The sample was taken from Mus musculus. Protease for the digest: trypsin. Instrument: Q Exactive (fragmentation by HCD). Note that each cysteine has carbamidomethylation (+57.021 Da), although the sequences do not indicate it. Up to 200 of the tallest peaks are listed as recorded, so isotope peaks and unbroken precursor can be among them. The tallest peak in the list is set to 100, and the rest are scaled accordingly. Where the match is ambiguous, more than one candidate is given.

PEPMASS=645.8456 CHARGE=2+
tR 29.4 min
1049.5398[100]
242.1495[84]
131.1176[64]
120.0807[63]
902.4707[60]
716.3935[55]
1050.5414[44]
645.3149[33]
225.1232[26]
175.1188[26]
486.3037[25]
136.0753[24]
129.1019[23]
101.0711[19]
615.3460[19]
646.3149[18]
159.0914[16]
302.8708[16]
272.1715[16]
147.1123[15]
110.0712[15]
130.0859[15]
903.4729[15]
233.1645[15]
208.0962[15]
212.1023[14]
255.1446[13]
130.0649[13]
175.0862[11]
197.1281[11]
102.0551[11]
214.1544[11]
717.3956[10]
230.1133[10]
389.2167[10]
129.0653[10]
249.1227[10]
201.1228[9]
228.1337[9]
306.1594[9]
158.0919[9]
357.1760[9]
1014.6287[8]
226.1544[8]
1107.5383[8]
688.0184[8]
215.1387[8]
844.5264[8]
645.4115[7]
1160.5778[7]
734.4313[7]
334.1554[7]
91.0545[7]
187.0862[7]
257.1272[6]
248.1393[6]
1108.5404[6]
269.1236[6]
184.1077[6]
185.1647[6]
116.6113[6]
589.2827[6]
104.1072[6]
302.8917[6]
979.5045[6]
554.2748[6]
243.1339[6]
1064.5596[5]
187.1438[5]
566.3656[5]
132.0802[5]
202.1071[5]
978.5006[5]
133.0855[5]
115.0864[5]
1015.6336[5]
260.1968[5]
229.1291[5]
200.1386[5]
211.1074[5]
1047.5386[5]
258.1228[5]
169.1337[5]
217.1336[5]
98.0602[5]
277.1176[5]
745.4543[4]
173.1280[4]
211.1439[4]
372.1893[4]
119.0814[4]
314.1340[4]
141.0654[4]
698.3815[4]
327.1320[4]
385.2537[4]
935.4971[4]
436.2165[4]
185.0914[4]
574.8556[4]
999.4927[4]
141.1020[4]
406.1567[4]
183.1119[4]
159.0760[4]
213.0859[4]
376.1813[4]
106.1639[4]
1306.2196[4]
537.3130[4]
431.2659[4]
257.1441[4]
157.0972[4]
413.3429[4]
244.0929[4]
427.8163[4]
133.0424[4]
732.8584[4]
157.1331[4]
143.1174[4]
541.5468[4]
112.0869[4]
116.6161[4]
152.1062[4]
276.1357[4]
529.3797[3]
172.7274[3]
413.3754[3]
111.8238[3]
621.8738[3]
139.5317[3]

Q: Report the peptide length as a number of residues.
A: Residue count: 10.

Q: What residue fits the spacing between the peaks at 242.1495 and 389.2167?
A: The observed gap, 147.0672, agrees with the residue mass of phenylalanine (F), 147.0684.

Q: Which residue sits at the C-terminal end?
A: Arginine, R.

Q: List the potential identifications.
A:
* LQFWTETLPR, probability 0.99

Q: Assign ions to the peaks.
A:
ion	m/z
Q immonium	101.0711
E immonium	102.0551
R-NH3 immonium	112.0869
F immonium	120.0807
y1-NH3	158.0919
W immonium	159.0914
y1	175.1188
int(TL-CO)	187.1438
int(TL-H2O)	197.1281
int(LP)	211.1439
a2	214.1544
int(TL)	215.1387
b2-NH3	225.1232
b2	242.1495
int(QF-CO)	248.1393
y2-NH3	255.1446
y2	272.1715
int(QF)	276.1357
int(FW-CO)	306.1594
int(FW)	334.1554
b3-NH3	372.1893
y3	385.2537
b3	389.2167
y4	486.3037
y5	615.3460
y6-H2O	698.3815
y6	716.3935
y6 iso1	717.3956
y7	902.4707
y7 iso1	903.4729
y8	1049.5398
y8 iso1	1050.5414
y9-NH3	1160.5778